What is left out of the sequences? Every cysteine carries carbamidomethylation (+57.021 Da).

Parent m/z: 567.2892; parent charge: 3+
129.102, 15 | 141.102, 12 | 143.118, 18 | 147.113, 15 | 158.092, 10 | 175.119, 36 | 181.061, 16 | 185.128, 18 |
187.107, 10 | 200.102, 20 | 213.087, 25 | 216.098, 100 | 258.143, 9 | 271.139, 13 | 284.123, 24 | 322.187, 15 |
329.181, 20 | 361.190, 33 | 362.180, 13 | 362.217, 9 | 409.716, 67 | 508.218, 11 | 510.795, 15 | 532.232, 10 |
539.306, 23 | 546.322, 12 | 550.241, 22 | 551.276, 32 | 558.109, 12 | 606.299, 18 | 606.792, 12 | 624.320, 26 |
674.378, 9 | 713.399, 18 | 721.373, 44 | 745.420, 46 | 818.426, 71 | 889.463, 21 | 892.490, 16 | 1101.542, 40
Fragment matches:
158.092,y1-NH3
175.119,y1
185.128,int LA
200.102,int AQ
213.087,int PD
216.098,b2
271.139,int AAQ
284.123,int PDA
329.181,b3
361.190,y6++
409.716,y7++
551.276,y10++
606.792,y11-NH3++
624.320,y5
721.373,y6
818.426,y7
889.463,y8
1101.542,y10
ID: SQLAAQPDAPPPSHQR (confidence 99%)
Modified residues: none
Intensity explained: 64%
Cleavages seen: 8 of 15
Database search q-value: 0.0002
Protein: Ubiquitin domain (A0A0F7SS98)
Species: Phaffia rhodozyma
Observed mass: 1698.846 Da
Residues whose order the peaks leave open: S1-Q2, A4-Q6, P7-D8, P12-Q15

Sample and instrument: The analysed material came from Phaffia rhodozyma. The proteins had been digested by trypsin. Instrument used: Q Exactive HF-X. Fragmentation used: HCD.